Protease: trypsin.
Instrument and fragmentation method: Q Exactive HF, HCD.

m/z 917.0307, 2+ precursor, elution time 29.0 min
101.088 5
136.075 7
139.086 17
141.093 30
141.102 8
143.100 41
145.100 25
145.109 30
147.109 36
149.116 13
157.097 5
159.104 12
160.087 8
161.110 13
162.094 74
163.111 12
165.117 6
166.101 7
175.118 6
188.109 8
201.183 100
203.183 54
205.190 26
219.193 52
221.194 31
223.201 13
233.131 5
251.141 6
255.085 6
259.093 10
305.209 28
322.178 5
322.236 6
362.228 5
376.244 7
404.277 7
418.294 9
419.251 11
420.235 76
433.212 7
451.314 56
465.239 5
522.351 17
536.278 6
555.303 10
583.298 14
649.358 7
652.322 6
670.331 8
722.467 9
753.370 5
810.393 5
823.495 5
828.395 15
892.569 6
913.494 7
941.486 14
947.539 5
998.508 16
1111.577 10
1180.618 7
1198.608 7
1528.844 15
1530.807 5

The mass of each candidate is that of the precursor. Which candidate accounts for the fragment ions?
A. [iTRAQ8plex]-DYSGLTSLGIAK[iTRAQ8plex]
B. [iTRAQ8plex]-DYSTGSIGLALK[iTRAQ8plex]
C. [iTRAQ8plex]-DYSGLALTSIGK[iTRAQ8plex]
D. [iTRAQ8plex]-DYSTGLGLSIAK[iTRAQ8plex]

Answer: D

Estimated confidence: 99%
Interpreted peaks: y1 (451.314); y2 (522.351); y4 (722.467); y6 (892.569); b1 (420.235); b2 (583.298); b3 (670.331); b5 (828.395); b6 (941.486); b7 (998.508); b8 (1111.577); b9 (1198.608); b3-H2O (652.322); b4-H2O (753.370); b5-H2O (810.393); b9-H2O (1180.618); a2 (555.303); immonium Y (136.075); tag ion (305.209)